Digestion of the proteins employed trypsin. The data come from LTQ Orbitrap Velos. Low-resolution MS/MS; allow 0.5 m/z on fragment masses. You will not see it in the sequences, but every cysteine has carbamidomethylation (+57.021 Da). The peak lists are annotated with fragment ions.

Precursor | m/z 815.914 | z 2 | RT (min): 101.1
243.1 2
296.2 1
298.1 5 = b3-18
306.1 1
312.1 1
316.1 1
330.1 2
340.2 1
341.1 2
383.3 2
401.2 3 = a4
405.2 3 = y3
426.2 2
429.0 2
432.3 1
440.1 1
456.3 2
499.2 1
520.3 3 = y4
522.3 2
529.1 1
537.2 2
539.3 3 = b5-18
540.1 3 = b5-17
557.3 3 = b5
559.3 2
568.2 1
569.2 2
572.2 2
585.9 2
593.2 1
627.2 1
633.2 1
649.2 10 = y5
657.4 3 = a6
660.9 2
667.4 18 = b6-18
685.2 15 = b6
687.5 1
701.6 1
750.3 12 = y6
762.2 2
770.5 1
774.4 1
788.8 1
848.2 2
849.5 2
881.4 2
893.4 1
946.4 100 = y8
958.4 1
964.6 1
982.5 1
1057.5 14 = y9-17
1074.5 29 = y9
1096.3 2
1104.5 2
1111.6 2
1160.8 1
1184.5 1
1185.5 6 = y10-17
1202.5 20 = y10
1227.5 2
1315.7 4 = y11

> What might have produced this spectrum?
VSEIQQPVTEDVMR
Estimated confidence: confident

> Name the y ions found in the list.
y3, y4, y5, y6, y8, y9, y10 and y11.

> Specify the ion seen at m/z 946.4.
You are looking at y8 at m/z 946.4, which corresponds to the last 8 residues (PVTEDVMR), charge 1+.

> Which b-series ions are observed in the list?
b5 and b6.

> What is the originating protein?
Hypothetical_protein_conserved (LDBPK_320890, A0A3Q8IFS5), residues 29 to 42; the same sequence is also encoded elsewhere (other genes: 1).